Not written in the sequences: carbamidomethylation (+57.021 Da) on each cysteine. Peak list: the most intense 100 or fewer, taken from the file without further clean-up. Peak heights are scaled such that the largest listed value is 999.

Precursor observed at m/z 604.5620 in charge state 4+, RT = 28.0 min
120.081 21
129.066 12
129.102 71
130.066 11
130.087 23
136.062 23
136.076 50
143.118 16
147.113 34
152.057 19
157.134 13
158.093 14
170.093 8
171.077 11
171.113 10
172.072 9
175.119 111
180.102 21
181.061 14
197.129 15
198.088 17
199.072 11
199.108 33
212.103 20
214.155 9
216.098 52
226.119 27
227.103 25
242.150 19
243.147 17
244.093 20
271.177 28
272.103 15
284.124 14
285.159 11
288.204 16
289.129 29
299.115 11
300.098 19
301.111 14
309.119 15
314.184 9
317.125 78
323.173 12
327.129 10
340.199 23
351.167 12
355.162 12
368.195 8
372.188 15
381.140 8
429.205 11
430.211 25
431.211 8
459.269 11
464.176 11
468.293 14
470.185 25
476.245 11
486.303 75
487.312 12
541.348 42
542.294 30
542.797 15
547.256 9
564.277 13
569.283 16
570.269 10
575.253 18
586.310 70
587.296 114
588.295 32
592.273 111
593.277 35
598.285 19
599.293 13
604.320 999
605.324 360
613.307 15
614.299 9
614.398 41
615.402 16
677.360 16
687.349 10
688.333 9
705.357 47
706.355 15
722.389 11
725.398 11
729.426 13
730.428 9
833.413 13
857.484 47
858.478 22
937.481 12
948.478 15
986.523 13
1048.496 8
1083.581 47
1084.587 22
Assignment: KNEGYLQSQLGNPEGADKPNKK
Assignment confidence: 0.99
Lower-ranked matches: none in contention
PTMs: none | Bonds covered: 14 of 21 | Protein's organism: Proteus mirabilis | Residues whose order the peaks leave open: K1-N2, S8-Q9, L10-N12, G15-A16, P19-K21
Peak assignments:
y1 147.113
y4 486.303
y5 614.398
y6 729.426
y8 857.484
y9 986.523
y10 1083.581
y10 2+ 542.294
b2 243.147
b3 372.188
b4 429.205
b5 592.273
b6 705.357
b7 833.413
b9 1048.496
y1-H2O 129.102
y1-NH3 130.087
y4-H2O 468.293
b2-NH3 226.119
b3-NH3 355.162
b5-NH3 575.253
b6-H2O 687.349
b6-NH3 688.333
a5 564.277
a6 677.360
int(GAD) 244.093
int(PEG) 284.124
int(KPN) 340.199
int(NEGY) 464.176
int(PEGADK) 598.285
Imm-Y 136.076
y10 2+ 13C 542.797
b5 13C 593.277
int(PEGADK) 13C 599.293
y5 13C 615.402
b6 13C 706.355
y6 13C 730.428
y10 13C 1084.587

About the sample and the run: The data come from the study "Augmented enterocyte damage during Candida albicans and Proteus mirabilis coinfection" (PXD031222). Species listed for the study: Candida albicans and Proteus mirabilis HI4320. The proteins had been digested by trypsin. Acquisition instrument: Q Exactive HF.